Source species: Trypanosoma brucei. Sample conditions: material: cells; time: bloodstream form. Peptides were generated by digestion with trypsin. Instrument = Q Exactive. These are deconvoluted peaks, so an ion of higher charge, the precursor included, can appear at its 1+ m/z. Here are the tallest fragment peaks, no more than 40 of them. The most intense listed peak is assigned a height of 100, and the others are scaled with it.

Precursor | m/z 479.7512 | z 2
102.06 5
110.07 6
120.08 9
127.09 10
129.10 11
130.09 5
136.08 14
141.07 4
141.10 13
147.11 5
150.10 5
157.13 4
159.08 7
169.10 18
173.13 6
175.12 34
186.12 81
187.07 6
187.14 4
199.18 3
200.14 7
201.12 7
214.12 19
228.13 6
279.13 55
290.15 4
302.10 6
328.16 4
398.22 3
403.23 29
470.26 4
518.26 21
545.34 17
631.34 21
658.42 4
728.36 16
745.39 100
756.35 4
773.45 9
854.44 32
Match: NVNLDIDR - 99%
PTMs: none | Calculated monoisotopic mass: 957.4880 Da | Mass error: -0.1 ppm | Explained intensity: 55% | Bonds covered: 6 of 7 | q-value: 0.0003 | From protein: Valine--tRNA ligase, mitochondrial (Tb06.26G9.740, Q587B4) | Species: Trypanosoma brucei | Stretches of unproven order: N1-V2
Peaks accounted for: 175.12 (y1), 186.12 (a2), 200.14 (internal NL-CO), 214.12 (b2), 228.13 (internal NL), 290.15 (y2), 328.16 (b3), 403.23 (y3), 518.26 (y4), 631.34 (y5), 728.36 (y6-NH3), 745.39 (y6)